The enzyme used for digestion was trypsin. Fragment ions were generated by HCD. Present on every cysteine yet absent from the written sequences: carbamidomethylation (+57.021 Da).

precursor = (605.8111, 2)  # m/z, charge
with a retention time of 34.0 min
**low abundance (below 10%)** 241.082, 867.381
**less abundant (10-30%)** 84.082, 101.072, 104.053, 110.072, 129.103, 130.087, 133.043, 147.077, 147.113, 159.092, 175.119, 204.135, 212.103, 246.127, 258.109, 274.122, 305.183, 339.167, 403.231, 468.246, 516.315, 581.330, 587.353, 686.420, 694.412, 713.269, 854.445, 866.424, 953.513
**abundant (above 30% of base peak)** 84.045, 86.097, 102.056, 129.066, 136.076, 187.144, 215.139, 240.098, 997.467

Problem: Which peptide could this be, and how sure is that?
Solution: EQVCIIYTGK
Estimated probability: 99%
Competing matches: none

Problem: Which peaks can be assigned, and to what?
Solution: 84.05 Imm-E-H2O, 84.08 Imm-K-NH3, 86.10 Imm-L/I, 101.07 Imm-Q, 102.06 a1, 129.10 y1-H2O, 130.09 y1-NH3, 133.04 Imm-C(cam), 136.08 Imm-Y, 147.11 y1, 204.14 y2, 240.10 b2-H2O, 241.08 b2-NH3, 246.13 internal CI-CO, 258.11 b2, 274.12 internal CI, 305.18 y3, 339.17 b3-H2O, 468.25 y4, 581.33 y5, 694.41 y6, 854.45 y7, 953.51 y8

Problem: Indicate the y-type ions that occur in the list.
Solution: y1, y2, y3, y4, y5, y6, y7 and y8.

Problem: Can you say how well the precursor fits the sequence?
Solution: The calculated m/z equals 605.8105; accordingly, the error equals +1.1 ppm.